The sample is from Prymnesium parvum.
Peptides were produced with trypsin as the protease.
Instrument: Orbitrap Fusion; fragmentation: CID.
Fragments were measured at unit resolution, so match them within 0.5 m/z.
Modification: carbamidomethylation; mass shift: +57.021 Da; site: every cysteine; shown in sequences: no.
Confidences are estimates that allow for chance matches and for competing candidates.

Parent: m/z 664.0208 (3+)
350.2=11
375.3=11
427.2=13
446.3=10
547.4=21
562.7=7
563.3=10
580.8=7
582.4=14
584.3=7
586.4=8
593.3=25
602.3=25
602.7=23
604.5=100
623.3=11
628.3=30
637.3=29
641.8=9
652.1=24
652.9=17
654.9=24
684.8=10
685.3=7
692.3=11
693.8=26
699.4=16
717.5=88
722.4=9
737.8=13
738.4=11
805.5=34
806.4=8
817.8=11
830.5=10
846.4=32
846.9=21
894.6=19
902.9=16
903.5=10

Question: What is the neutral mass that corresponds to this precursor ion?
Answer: By the relation M = (m/z − 1.00728) × 3, M is 1989.041 Da.

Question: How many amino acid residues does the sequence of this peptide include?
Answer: 19 residues.

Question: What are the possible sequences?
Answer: YSKPSELPNGSIIGTASLR
Reliability: almost certain

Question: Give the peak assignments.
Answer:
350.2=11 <?>
375.3=11 <y3>
427.2=13 <?>
446.3=10 <y4>
547.4=21 <y5>
562.7=7 <?>
563.3=10 <b5>
580.8=7 <?>
582.4=14 <?>
584.3=7 <y12-H2O++>
586.4=8 <y6-H2O>
593.3=25 <y12++>
602.3=25 <?>
602.7=23 <?>
604.5=100 <y6>
623.3=11 <?>
628.3=30 <b12-H2O++>
637.3=29 <b12++>
641.8=9 <?>
652.1=24 <?>
652.9=17 <?>
654.9=24 <?>
684.8=10 <?>
685.3=7 <?>
692.3=11 <b6>
693.8=26 <b13++>
699.4=16 <y7-H2O>
717.5=88 <y7>
722.4=9 <b14++>
737.8=13 <?>
738.4=11 <?>
805.5=34 <b7>
806.4=8 <?>
817.8=11 <?>
830.5=10 <y8>
846.4=32 <?>
846.9=21 <?>
894.6=19 <?>
902.9=16 <?>
903.5=10 <?>

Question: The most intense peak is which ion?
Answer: The ion observed at m/z 604.5 is y6. It represents the last 6 residues (GTASLR), charge 1+.

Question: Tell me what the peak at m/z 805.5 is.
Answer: The peak at m/z 805.5 comes from b7, that is, the first 7 residues (YSKPSEL), charge 1+.